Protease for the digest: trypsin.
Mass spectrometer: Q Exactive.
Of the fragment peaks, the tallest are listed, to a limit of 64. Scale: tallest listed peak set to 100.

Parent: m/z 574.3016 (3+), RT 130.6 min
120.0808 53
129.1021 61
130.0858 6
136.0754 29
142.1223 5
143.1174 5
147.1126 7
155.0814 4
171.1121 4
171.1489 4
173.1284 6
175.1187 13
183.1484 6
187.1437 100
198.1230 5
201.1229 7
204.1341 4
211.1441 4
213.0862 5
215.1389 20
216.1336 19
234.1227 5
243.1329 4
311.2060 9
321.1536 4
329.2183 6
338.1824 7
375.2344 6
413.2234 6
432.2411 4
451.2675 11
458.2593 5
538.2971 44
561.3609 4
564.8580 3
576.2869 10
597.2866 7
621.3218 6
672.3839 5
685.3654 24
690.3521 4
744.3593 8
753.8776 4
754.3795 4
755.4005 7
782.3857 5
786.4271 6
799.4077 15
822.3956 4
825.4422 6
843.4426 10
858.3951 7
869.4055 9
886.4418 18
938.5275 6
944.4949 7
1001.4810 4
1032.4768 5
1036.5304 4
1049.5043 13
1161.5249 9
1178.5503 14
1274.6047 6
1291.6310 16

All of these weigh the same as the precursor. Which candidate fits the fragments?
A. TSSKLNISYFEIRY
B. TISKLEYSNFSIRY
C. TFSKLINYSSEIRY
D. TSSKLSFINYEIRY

Answer: B
The number of matched b and y ions is 2 for A, 12 for B, 3 for C and 2 for D.

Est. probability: 99%
Peaks accounted for:
- 338.1824: y2
- 451.2675: y3
- 538.2971: y4
- 685.3654: y5
- 799.4077: y6
- 886.4418: y7
- 1049.5043: y8
- 1178.5503: y9
- 1291.6310: y10
- 753.8776: y12++
- 215.1389: b2
- 1036.5304: b9
- 321.1536: y2-NH3
- 782.3857: y6-NH3
- 869.4055: y7-NH3
- 1032.4768: y8-NH3
- 1161.5249: y9-NH3
- 1274.6047: y10-NH3
- 187.1437: a2
- 173.1284: int. IS-CO
- 198.1230: int. SK-H2O
- 201.1229: int. IS
- 216.1336: int. SK
- 243.1329: int. LE
- 311.2060: int. ISK-H2O
- 329.2183: int. ISK
- 458.2593: int. SKLE
- 120.0808: imm. F
- 136.0754: imm. Y
- 754.3795: y12++ isotope